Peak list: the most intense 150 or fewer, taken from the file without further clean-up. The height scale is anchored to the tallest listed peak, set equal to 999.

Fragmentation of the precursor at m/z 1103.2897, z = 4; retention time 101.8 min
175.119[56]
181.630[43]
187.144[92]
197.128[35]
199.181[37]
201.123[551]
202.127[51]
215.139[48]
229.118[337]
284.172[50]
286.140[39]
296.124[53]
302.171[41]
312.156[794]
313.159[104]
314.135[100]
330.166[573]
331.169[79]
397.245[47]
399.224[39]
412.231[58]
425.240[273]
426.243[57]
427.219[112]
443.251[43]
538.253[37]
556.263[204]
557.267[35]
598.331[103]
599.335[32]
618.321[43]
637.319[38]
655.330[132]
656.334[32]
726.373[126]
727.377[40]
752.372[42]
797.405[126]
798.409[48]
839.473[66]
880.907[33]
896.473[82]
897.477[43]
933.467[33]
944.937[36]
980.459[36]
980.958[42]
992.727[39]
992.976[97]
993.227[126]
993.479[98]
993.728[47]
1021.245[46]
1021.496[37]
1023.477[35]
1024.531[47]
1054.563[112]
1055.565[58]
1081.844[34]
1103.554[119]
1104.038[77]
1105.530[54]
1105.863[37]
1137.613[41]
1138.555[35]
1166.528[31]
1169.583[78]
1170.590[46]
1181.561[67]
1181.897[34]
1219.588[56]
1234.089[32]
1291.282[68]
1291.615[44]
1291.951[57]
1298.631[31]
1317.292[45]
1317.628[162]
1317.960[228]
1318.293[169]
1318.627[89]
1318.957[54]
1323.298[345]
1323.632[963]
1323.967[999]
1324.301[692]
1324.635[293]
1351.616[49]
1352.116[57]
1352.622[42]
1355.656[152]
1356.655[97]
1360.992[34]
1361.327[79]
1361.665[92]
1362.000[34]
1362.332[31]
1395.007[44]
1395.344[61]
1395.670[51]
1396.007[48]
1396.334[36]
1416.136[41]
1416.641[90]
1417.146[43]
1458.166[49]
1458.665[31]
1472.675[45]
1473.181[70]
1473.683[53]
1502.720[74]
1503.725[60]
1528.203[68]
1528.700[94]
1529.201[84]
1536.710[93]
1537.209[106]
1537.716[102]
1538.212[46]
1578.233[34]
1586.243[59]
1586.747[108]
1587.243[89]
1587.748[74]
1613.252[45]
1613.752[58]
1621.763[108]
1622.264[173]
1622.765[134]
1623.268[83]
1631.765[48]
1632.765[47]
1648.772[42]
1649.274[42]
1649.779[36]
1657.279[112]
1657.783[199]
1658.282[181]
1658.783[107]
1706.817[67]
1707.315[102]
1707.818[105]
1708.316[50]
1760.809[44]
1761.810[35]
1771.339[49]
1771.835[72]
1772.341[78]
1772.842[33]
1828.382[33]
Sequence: DITLPSELEVAAVQIENKENEQAQEEFGEDSQLQSVQHK (confidence 0.99)
Formula: C187H297N51O72; Calculated monoisotopic mass: 4409.1147 Da; Cleavages seen: 25 of 38; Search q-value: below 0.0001; Measured neutral mass: 4409.130 Da
Ion assignments: int. IT-CO 187.144, int. IT-H2O 197.128, a2 201.123, a2 iso1 202.127, int. IT 215.139, b2 229.118, y2 284.172, int. PSE-H2O 296.124, a3 302.171, b3-H2O 312.156, b3-H2O iso1 313.159, int. PSE 314.135, b3 330.166, b3 iso1 331.169, int. TLPS 399.224, y3 412.231, b4-H2O 425.240, b4-H2O iso1 426.243, int. LPSE 427.219, b4 443.251, int. PSELE 556.263, int. PSELE iso1 557.267, y5 598.331, y5 iso1 599.335, int. PSELEV 655.330, int. PSELEV iso1 656.334, y7 839.473, y15++ 880.907, y16++ 944.937, y17++ 980.459, y17++ iso1 980.958, y9 1054.563, y9 iso1 1055.565, y10 1169.583, y10 iso1 1170.590, y11 1298.631, y35+++ 1323.298, y35+++ iso1 1323.632, y35+++ iso2 1323.967, y35+++ iso3 1324.301, y23++ 1351.616, y23++ iso1 1352.116, y23++ iso2 1352.622, y12 1355.656, y12 iso1 1356.655, y36+++ 1360.992, y36+++ iso1 1361.327, y36+++ iso2 1361.665, y36+++ iso3 1362.000, y24++ 1416.136, y24++ iso1 1416.641, y24++ iso2 1417.146, y25++ 1472.675, y25++ iso1 1473.181, y25++ iso2 1473.683, y13 1502.720, y13 iso1 1503.725, y26-NH3++ 1528.203, y26-NH3++ iso1 1528.700, y26-NH3++ iso2 1529.201, y26++ 1536.710, y26++ iso1 1537.209, y26++ iso2 1537.716, y26++ iso3 1538.212, y27++ 1586.243, y27++ iso1 1586.747, y27++ iso2 1587.243, y27++ iso3 1587.748, y28-NH3++ 1613.252, y28-NH3++ iso1 1613.752, y28++ 1621.763, y28++ iso1 1622.264, y28++ iso2 1622.765, y28++ iso3 1623.268, y14 1631.765, y14 iso1 1632.765, y29-NH3++ 1648.772, y29-NH3++ iso1 1649.274, y29-NH3++ iso2 1649.779, y29++ 1657.279, y29++ iso1 1657.783, y29++ iso2 1658.282, y29++ iso3 1658.783, y30++ 1706.817, y30++ iso1 1707.315, y30++ iso2 1707.818, y30++ iso3 1708.316, y15 1760.809, y15 iso1 1761.810, y31++ 1771.339, y31++ iso1 1771.835, y31++ iso2 1772.341, y31++ iso3 1772.842

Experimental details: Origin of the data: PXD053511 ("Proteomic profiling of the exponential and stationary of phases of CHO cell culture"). Biological source: Cricetulus griseus. Sample conditions: strain: CHO-K1GS (non-antibody producing); material: cell pellet; medium: CD FortiCHO with 4 mM L-glutamine; treatment: cycloheximide before harvest; dose: 100 µg/ml for 5 min; time: 96 h (exponential phase). Enzyme: trypsin. Instrument: Orbitrap Eclipse, HCD.